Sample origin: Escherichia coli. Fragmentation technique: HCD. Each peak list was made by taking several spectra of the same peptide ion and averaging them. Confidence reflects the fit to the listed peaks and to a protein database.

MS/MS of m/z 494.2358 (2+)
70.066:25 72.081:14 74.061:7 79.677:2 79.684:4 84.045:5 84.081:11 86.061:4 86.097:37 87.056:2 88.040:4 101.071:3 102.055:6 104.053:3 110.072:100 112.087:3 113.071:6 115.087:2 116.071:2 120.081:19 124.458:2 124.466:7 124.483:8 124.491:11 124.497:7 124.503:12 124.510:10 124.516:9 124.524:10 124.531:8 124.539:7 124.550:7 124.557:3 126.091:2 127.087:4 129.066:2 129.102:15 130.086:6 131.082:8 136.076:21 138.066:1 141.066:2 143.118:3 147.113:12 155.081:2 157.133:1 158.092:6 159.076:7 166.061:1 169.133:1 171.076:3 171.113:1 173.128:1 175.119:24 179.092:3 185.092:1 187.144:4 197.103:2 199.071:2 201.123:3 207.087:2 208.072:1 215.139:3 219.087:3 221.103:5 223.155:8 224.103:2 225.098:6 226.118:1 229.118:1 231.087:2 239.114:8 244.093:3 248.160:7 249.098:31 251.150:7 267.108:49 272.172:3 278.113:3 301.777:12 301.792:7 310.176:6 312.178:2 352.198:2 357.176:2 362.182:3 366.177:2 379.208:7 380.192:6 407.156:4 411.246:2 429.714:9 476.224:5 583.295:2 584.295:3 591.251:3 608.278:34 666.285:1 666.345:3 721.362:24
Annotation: 175.119 is y1, 379.208 is y3, 608.278 is y5, 721.362 is y6, 429.714 is y7(2+), 267.108 is b2, 380.192 is b3, 666.285 is b6, 158.092 is y1-NH3, 476.224 is y4-NH3, 249.098 is b2-H2O, 362.182 is b3-H2O, 591.251 is b5-H2O, 102.055 is a1, 239.114 is a2, 352.198 is a3, 201.123 is internal LD-CO, 223.155 is internal HL-CO, 229.118 is internal LD, 251.150 is internal HL, 366.177 is internal HLD, 86.097 is immonium L/I, 87.056 is immonium N, 88.040 is immonium D, 110.072 is immonium H, 112.087 is immonium R-NH3, 120.081 is immonium F
Hits: {"(+42.01)-SHLDNGFR": "almost certain"}
Chemical formula: C42H62N14O14; Share of listed intensity explained: 52%; Protein: Ribosomal RNA large subunit methyltransferase G (rlmG, P42596); Protein positions: 2-9; Organism: Escherichia coli; Stretches of unproven order: D4-N5